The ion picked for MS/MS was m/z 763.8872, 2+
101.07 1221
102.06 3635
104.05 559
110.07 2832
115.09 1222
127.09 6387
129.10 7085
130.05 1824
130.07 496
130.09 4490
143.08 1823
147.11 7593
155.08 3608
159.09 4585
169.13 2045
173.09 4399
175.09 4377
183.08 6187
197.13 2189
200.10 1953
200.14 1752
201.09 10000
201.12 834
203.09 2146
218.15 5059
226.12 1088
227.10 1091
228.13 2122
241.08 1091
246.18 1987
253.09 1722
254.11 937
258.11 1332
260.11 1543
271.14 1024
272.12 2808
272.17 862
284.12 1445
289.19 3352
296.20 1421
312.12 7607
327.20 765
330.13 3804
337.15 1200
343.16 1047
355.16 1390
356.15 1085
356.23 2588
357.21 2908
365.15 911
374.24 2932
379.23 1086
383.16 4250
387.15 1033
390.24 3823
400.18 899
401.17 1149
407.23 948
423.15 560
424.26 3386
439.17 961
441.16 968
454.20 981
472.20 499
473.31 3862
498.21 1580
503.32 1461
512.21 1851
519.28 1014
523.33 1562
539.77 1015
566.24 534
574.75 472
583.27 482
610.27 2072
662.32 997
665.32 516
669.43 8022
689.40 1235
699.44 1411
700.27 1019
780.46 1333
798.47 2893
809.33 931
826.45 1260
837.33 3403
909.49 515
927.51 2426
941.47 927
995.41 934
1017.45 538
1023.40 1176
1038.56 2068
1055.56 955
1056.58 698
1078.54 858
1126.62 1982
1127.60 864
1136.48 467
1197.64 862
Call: EAEAAQEEPVVQVK [99%]
PTMs: none | Elemental formula: C65H107N17O25 | Precursor error: -1.7 ppm | Protein: Ran GTPase activating protein 1 (NCU03207, Q7SGW2) | Measured neutral mass: 1525.760 Da | Stretches of unproven order: E1-A2, P9-V10
Peak labels: b(2) 201.09, y(6) 669.43, b(3)-H2O 312.12, y(1) 147.11, y(1)-H2O 129.10, b(2)-H2O 183.08, y(1)-NH3 130.09, a(2) 173.09, b(4)-H2O 383.16, y(4) 473.31, b(3) 330.13, a(1) 102.06, int(PVVQ) 424.26, y(3) 374.24, y(3)-NH3 357.21, y(7) 798.47, int(AEA) 272.12, y(3)-H2O 356.23, y(8) 927.51, int(PV) 197.13, int(VQ) 228.13, y(9)-NH3 1038.56, int(PV-CO) 169.13, y(2) 246.18, y(10) 1126.62, int(AQ) 200.10, int(AA) 143.08, int(VQ-CO) 200.14, int(PVVQV) 523.33, int(PVV) 296.20, y(7)-H2O 780.46, int(QE) 258.11, int(AA-CO) 115.09, imm(Q) 101.07, b(4) 401.17, int(EP) 227.10, int(EEP) 356.15, int(AEAA) 343.16, int(QEE) 387.15, int(AAQ) 271.14, y(9)-H2O 2+ 519.28, b(5)-H2O 454.20, y(9) 1055.56, int(AEA-H2O) 254.11, int(EAAQ) 400.18, y(11) 1197.64, int(VVQ) 327.20, y(8)-H2O 909.49, b(5) 472.20

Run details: In terms of species, the sample is from Neurospora crassa. The sample: strain: FGSC 2489; genotype: wild type; medium: Vogel's salts, pre-grown on 2% sucrose; treatment: cellobiose; dose: 0.5%; time: 2 minute. The protease here was trypsin. Note that the instrument was Q Exactive.